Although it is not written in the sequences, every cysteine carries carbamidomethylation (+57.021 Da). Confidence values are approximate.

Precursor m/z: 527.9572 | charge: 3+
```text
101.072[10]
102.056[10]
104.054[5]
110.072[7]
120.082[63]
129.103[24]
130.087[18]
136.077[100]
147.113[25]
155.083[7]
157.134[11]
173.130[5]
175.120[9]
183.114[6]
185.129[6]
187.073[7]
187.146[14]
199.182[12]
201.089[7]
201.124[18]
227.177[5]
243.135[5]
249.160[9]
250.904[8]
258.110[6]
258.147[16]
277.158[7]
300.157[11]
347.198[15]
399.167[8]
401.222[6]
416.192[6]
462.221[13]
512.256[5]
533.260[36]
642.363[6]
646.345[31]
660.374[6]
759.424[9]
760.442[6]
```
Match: QAFSLLYLIADAEK
Posterior probability: 0.99
Bonds covered: 7 of 13
Source protein: Mitochondrial aspartate-glutamate transporter AGC1 (AGC1, Q5AL11)
Protein positions: 47-60
Organism: Candida albicans
Measured neutral mass: 1580.850 Da
Residues whose order the peaks leave open: Q1-L6, A12-E13
Assigned peaks: 101.072 is a1 | 102.056 is immonium E | 120.082 is immonium F | 129.103 is y1-H2O | 130.087 is y1-NH3 | 136.077 is immonium Y | 147.113 is y1 | 157.134 is int. IA-CO | 173.130 is int. SL-CO | 183.114 is int. SL-H2O | 185.129 is int. IA | 187.073 is int. AD | 199.182 is int. LL-CO | 201.089 is int. AE | 201.124 is int. SL | 227.177 is int. LL | 249.160 is int. LY-CO | 258.110 is int. ADA | 258.147 is y2-H2O | 277.158 is int. LY | 300.157 is int. IAD | 347.198 is y3 | 416.192 is b4-H2O | 462.221 is y4 | 533.260 is y5 | 642.363 is b6-H2O | 646.345 is y6 | 660.374 is b6 | 759.424 is y7

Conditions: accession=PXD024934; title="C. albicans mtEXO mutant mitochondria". Source species: Candida albicans. Conditions of this sample: material: isolated mitochondria; extract: FASP trypsin digest. Enzyme: trypsin. The fragmentation method was HCD, and the measurements were made on LTQ Orbitrap Elite.